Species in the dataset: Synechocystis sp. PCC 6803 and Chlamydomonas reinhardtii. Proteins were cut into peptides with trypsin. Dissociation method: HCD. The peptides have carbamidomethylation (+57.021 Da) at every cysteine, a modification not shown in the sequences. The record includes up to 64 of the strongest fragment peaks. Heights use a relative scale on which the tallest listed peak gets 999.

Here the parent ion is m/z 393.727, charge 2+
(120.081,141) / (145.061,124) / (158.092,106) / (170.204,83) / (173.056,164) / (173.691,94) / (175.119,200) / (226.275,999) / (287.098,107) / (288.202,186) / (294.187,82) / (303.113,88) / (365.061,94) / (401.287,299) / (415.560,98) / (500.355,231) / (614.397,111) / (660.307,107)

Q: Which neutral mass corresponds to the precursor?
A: Neutral mass: 785.439 Da; formula: (m/z − 1.00728) × 2.

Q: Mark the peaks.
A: 145.061 -> a2 | 158.092 -> y1-17 | 173.056 -> b2 | 175.119 -> y1 | 287.098 -> b3 | 288.202 -> y2 | 401.287 -> y3 | 500.355 -> y4 | 614.397 -> y5

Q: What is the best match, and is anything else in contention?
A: DGNVLLR
Probability correct: 99%